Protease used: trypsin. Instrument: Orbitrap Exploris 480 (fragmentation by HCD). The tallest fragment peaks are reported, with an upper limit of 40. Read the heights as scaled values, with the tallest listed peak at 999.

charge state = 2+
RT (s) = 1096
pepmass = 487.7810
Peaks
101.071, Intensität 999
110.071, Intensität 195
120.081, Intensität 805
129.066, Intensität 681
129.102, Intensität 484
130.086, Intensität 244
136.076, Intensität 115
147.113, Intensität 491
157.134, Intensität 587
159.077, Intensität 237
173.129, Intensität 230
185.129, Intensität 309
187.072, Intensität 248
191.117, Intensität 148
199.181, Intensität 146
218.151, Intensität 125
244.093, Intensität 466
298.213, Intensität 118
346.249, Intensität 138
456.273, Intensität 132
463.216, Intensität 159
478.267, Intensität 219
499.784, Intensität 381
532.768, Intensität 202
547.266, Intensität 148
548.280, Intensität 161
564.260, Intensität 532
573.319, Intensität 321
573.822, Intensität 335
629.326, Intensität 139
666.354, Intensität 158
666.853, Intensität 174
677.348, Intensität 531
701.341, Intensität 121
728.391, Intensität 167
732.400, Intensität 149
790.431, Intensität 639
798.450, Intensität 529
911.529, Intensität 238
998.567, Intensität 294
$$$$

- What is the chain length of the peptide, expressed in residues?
  The peptide has 10 residues.

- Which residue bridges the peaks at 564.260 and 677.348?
  Peak-to-peak difference 113.088; matches leucine or isoleucine (L/I), residue mass 113.084.

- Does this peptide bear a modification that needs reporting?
  None.

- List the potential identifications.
  #1 AIILTGSGDK	99%

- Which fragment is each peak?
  [(129.10, "y1-H2O+"), (130.09, "y1-NH3+"), (147.11, "y1+"), (157.13, "a2+"), (185.13, "b2+"), (298.21, "b3+"), (463.22, "y5+"), (564.26, "y6+"), (677.35, "y7+"), (790.43, "y8+")]
Likely also present: GADAFSLSEHVAKK, 3+, precursor 487.25. Ions: b2+ 129.07, b3+ 244.09, y7+ 798.45, y8+ 911.53, y9+ 998.57